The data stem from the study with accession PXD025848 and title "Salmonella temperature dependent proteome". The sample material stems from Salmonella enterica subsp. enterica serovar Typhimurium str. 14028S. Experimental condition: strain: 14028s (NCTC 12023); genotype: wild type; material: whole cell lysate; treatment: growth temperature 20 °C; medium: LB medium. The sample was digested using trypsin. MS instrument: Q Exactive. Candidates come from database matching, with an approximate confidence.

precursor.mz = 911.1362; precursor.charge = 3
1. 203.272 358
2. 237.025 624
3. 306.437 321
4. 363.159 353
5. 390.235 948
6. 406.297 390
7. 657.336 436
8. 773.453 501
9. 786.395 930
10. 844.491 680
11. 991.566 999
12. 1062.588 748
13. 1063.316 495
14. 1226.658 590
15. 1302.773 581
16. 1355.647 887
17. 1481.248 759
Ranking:
1. AGWQLTEVDLIEANEAFAAQALSVGK 0.90
Modifications: none; Molecular formula: C122H191N31O40; Precursor mass error: +0.1 ppm; Intensity explained: 46%; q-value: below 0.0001; Measured neutral mass: 2730.387 Da
Peak annotations: [(991.566, "y10"), (390.235, "y4"), (1062.588, "y11"), (844.491, "y9"), (1226.658, "b11"), (773.453, "y8"), (657.336, "b6")]